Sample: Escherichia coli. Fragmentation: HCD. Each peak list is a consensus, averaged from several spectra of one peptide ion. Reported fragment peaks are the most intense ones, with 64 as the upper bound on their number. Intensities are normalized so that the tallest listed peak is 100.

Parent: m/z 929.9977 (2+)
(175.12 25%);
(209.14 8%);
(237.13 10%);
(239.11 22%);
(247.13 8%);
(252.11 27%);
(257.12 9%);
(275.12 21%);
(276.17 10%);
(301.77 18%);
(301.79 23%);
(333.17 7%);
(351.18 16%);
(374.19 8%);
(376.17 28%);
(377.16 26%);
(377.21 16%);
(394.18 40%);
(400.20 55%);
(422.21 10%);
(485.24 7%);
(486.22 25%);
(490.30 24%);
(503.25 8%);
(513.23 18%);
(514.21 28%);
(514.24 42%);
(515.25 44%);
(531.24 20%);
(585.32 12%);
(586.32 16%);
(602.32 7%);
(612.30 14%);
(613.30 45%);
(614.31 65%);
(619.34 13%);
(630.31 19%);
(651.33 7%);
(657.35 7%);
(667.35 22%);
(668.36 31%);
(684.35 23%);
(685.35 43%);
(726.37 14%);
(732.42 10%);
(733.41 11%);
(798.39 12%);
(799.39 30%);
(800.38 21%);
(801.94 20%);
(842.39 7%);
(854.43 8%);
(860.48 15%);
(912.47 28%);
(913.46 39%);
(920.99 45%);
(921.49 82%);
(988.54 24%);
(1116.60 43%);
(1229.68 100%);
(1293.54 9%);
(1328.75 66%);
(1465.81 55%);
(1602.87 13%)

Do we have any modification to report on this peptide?
No modification to report.

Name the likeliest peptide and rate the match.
{"QQHHVLQQQLELTTR": "almost certain"}

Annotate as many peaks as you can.
* 175.12 = y1
* 209.14 = internal HV-CO
* 237.13 = internal HV
* 239.11 = b2-H2O
* 247.13 = internal HH-CO
* 257.12 = b2
* 275.12 = internal HH
* 276.17 = y2
* 374.19 = internal HHV
* 376.17 = b3-H2O
* 377.16 = b3-NH3
* 377.21 = y3
* 394.18 = b3
* 490.30 = y4
* 503.25 = a4
* 513.23 = b4-H2O
* 514.21 = b4-NH3
* 531.24 = b4
* 602.32 = y5-NH3
* 612.30 = b5-H2O
* 619.34 = y5
* 630.31 = b5
* 685.35 = b11++
* 726.37 = b6-NH3
* 732.42 = y6
* 733.41 = y12++
* 801.94 = y13++
* 854.43 = b7-NH3
* 860.48 = y7
* 920.99 = prec-H2O++
* 921.49 = prec-NH3++
* 988.54 = y8
* 1116.60 = y9
* 1229.68 = y10
* 1328.75 = y11
* 1465.81 = y12
* 1602.87 = y13